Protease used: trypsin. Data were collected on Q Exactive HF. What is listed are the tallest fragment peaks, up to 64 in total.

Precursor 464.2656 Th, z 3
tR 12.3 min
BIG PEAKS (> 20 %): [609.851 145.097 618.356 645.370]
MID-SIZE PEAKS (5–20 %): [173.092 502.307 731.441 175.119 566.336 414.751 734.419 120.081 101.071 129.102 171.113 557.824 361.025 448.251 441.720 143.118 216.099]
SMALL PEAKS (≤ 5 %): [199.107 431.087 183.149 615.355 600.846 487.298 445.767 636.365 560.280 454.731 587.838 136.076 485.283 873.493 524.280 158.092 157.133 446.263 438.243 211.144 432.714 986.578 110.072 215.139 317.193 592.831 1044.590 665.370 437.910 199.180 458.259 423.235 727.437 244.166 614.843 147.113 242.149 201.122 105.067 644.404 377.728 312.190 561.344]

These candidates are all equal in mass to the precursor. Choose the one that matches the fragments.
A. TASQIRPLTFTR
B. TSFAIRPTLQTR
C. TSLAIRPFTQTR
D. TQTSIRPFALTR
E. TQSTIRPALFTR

Choice A, TASQIRPLTFTR.

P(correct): 95%
Peak identities: 101.071: Q immonium, 120.081: F immonium, 145.097: a2, 158.092: y1-NH3, 173.092: b2, 175.119: y1, 183.149: PL-CO internal, 211.144: PL internal, 215.139: LT internal, 216.099: SQ internal, 242.149: QI internal, 312.190: PLT internal, 423.235: y3, 445.767: y7++, 458.259: prec-H2O+++, 485.283: SQIR internal, 502.307: y8++, 524.280: y4, 557.824: y9-NH3++, 566.336: y9++, 600.846: y10-H2O++, 609.851: y10++, 636.365: y11-H2O++, 645.370: y11++, 734.419: y6, 873.493: y7-NH3, 986.578: y8-NH3